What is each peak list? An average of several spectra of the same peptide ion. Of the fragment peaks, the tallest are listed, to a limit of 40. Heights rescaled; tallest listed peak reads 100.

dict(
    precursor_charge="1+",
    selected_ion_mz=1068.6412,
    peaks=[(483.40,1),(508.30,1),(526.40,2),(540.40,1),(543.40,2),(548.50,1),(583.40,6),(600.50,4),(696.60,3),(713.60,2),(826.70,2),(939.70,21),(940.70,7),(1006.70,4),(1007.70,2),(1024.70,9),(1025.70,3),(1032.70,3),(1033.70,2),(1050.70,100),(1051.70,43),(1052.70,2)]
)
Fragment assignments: 543.40 -> y5, 600.50 -> y6 +G, 713.60 -> y7 +I, 939.70 -> y9 +LI, 1050.70 -> prec-H2O, 940.70 -> y9 13C
Peptide call: ELIIGPLTGR
Conf.: confident
PTMs: none; Matched intensity: 62%

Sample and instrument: The material is from Rattus norvegicus. Note that fragmentation was by CID. Fragment tolerance: 0.5 m/z.